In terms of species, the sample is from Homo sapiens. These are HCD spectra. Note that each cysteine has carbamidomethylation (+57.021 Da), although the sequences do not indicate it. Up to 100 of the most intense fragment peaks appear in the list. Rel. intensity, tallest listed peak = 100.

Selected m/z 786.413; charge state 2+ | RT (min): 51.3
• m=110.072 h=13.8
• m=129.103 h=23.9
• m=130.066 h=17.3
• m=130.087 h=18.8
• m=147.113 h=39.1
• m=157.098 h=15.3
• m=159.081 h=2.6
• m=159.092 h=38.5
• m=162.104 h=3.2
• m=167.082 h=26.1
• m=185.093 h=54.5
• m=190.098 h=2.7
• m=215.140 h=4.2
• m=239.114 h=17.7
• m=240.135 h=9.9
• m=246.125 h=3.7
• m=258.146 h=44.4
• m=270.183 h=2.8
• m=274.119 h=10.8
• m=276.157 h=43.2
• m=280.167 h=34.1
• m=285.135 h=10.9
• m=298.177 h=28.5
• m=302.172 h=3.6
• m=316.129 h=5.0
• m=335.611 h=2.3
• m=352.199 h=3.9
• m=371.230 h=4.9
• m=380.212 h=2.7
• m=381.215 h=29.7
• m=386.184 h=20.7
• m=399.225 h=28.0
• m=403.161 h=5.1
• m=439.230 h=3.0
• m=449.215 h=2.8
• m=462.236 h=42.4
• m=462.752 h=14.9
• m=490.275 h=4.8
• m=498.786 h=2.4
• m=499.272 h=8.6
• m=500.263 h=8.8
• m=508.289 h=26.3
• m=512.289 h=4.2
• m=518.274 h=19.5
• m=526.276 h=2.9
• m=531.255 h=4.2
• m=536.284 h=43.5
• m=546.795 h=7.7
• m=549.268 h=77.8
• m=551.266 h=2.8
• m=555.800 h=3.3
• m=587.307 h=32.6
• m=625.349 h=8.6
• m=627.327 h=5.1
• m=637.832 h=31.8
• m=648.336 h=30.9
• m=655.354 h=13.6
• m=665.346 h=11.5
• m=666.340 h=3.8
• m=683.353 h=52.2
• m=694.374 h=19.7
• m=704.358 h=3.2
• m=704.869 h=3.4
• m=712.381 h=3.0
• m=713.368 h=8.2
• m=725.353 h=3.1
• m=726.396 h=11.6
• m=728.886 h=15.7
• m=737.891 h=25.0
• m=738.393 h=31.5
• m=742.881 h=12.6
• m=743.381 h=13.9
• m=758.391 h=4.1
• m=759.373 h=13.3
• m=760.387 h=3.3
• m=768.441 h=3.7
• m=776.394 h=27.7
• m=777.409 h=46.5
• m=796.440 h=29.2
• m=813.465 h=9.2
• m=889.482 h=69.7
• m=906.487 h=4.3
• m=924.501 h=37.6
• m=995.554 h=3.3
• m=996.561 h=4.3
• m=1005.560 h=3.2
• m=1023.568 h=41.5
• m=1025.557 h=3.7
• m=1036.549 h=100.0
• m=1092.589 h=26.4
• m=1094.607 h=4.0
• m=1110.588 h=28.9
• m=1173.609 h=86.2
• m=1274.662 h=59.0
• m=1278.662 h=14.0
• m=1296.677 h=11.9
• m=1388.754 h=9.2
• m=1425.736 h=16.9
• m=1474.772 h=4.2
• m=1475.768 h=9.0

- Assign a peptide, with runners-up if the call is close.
  PSITHFLQVSWEK
P(correct): 99%

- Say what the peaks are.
  110.07 = H immonium | 129.10 = y1-H2O | 130.09 = y1-NH3 | 147.11 = y1 | 157.10 = a2 | 159.09 = W immonium | 167.08 = b2-H2O | 185.09 = b2 | 215.14 = internal-IT | 239.11 = internal-TH | 246.13 = internal-SW-CO | 258.15 = y2-H2O | 270.18 = a3 | 274.12 = internal-SW | 276.16 = y2 | 280.17 = b3-H2O | 285.14 = internal-HF | 298.18 = b3 | 302.17 = internal-SIT | 316.13 = internal-WE | 352.20 = internal-ITH | 371.23 = a4 | 381.22 = b4-H2O | 386.18 = internal-THF | 399.23 = b4 | 403.16 = internal-SWE | 439.23 = internal-SITH | 462.24 = y3 | 462.75 = b8 2+ | 508.29 = a5 | 512.29 = b9 2+ | 518.27 = b5-H2O | 526.28 = internal-HFLQ | 531.26 = y4-H2O | 536.28 = b5 | 546.80 = b10-H2O 2+ | 549.27 = y4 | 555.80 = b10 2+ | 587.31 = y9 2+ | 637.83 = y10 2+ | 648.34 = y5 | 655.35 = a6 | 665.35 = b6-H2O | 683.35 = b6 | 694.37 = y11 2+ | 704.36 = b12-H2O 2+ | 713.37 = b12 2+ | 728.89 = y12-H2O 2+ | 737.89 = y12 2+ | 738.39 = y12 2+ isotope | 758.39 = y6-H2O | 759.37 = y6-NH3 | 768.44 = a7 | 776.39 = y6 | 777.41 = precursor-H2O 2+ | 796.44 = b7 | 889.48 = y7 | 906.49 = b8-H2O | 924.50 = b8 | 1005.56 = b9-H2O | 1023.57 = b9 | 1036.55 = y8 | 1092.59 = b10-H2O | 1110.59 = b10 | 1173.61 = y9 | 1274.66 = y10 | 1278.66 = b11-H2O | 1296.68 = b11 | 1474.77 = y12

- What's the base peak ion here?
  You are looking at y8 at m/z 1036.549, which corresponds to the last 8 residues (FLQVSWEK), charge 1+.

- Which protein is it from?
  DNA repair protein XRCC4 (XRCC4, Q13426), residues 14 to 26.

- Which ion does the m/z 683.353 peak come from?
  m/z 683.353 is labelled b6, which refers to the first 6 residues (PSITHF), charge 1+.